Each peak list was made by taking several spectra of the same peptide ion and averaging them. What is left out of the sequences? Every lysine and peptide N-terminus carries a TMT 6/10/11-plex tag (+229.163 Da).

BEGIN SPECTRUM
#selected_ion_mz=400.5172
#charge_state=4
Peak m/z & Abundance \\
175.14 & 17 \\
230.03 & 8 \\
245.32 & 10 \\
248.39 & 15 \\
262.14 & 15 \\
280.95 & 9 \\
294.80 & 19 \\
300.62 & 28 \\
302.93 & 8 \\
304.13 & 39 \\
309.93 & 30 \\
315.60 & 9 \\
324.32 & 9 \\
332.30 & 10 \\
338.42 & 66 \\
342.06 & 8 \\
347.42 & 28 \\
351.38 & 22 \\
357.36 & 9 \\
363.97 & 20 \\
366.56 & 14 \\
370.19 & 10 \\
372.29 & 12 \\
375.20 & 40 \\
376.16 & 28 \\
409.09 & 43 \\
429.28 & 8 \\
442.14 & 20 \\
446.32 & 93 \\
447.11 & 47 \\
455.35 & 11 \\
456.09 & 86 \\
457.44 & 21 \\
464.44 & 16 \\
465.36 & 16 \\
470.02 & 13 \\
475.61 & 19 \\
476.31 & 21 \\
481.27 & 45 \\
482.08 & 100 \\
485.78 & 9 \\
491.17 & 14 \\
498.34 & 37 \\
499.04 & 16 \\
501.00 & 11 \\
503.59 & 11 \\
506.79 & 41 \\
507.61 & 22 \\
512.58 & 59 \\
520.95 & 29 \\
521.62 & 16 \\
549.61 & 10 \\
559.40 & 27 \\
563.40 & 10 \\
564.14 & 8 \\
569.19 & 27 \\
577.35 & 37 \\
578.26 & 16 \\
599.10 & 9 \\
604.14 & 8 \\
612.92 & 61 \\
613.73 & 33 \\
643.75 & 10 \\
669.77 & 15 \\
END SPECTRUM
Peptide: KRPSILALSR (very high)
Explained intensity: 32%
Bond coverage: 7 of 9
Protein match: Transketolase, chloroplastic (Q7SIC9)
Location: 524-533
Species: Zea mays
Order not fixed by the main ion series: R2-S4
Peak annotations: 175.14 = y1 | 262.14 = y2 | 338.42 = y9 3+ | 375.20 = y3 | 409.09 = b7 3+ | 446.32 = y4 | 464.44 = b4 2+ | 506.79 = y9 2+ | 520.95 = b5 2+ | 559.40 = y5 or a1 | 577.35 = b6 2+ | 604.14 = b7-H2O 2+ | 612.92 = b7 2+ | 669.77 = b8 2+

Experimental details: Biological source: Zea mays. Fragmentation was done with CID. The fragment scans are low resolution (about ±0.5 m/z).